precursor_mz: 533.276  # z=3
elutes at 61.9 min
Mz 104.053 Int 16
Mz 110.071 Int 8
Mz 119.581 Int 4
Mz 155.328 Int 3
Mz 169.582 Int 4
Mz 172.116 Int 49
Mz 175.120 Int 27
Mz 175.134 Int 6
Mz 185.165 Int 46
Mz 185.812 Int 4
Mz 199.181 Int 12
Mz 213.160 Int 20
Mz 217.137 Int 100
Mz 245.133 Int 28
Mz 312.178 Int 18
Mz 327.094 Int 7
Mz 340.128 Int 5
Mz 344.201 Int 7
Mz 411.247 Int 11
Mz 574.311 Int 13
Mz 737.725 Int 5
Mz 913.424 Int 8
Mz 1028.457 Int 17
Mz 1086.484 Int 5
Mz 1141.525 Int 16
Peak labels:
  175.120 y(1) +R
  312.178 y(2) +H
  411.247 y(3) +V
  574.311 y(4) +Y
  913.424 y(8)
  1028.457 y(9) +D
  245.133 b(2) +MI
  344.201 b(3) +V
  217.137 a(2)
  185.165 int IV-CO
  213.160 int IV
  327.094 int DN[-17.0265]GG
  340.128 int N[-17.0265]GGQ
  104.053 immonium M
  110.071 immonium H
Proposed sequence: MIVILDN[-17.0265]GGQYVHR, tentative, 50%; alternatively MIVILDNGGQ[-17.0265]YVHR, doubtful, 25%
Same sequence; the site is what is uncertain.

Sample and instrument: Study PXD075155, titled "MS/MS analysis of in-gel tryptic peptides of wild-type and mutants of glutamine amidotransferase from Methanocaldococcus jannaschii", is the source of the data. In terms of species, the sample is from Methanocaldococcus jannaschii. Sample conditions: material: purified recombinant glutamine amidotransferase, in-gel tryptic peptides; genotype: D110N substitution. Digestion was done with trypsin. Data acquired on Q Exactive HF.